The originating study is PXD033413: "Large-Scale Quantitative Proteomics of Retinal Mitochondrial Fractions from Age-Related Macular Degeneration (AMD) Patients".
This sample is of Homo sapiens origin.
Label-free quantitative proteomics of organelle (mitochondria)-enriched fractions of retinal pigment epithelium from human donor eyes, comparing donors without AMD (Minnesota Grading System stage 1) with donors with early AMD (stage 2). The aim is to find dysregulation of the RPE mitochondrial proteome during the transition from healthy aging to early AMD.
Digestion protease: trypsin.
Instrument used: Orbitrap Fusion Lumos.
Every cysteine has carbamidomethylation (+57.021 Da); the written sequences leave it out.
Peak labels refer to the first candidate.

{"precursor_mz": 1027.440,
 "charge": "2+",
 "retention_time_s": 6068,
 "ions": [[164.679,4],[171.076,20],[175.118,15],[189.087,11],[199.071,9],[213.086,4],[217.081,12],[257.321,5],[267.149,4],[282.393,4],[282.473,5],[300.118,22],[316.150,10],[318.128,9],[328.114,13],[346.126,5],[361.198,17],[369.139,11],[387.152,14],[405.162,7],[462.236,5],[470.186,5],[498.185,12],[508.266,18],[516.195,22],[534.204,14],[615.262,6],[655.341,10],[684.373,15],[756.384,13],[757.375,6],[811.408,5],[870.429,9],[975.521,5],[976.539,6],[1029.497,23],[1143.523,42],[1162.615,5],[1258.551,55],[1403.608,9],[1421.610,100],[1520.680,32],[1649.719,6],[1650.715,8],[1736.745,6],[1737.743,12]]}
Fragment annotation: y(11)+ = 1421.610; y(10)+ = 1258.551; y(9)+ = 1143.523; y(12)+ = 1520.680; b(3)-H2O+ = 300.118; b(5)-H2O+ = 516.195; b(2)-H2O+ = 171.076; y(3)+ = 508.266; y(2)+ = 361.198; y(1)+ = 175.118; b(4)-H2O+ = 387.152; b(5)+ = 534.204; internal ESE-H2O = 328.114; y(5)+ = 756.384; internal ES = 217.081; y(14)+ M+1 = 1737.743; b(2)+ = 189.087; y(4)+ = 655.341; internal SEV = 316.150; internal ES-H2O = 199.071; y(11)-H2O+ = 1403.608; y(6)+ = 870.429; b(3)+ = 318.128; y(13)+ M+1 = 1650.715; b(4)+ = 405.162; y(14)+ = 1736.745; y(13)+ = 1649.719; b(6)-H2O+ = 615.262; internal ESE = 346.126
Proposed peptide: STESEVYDDGTNTFFWR
Probability correct: 99%
Modified residues: none
Molecular formula: C91H124N22O33
Bond coverage: 13 of 16
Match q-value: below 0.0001
Source protein: Phosphatidylserine synthase 2 (PTDSS2, Q9BVG9)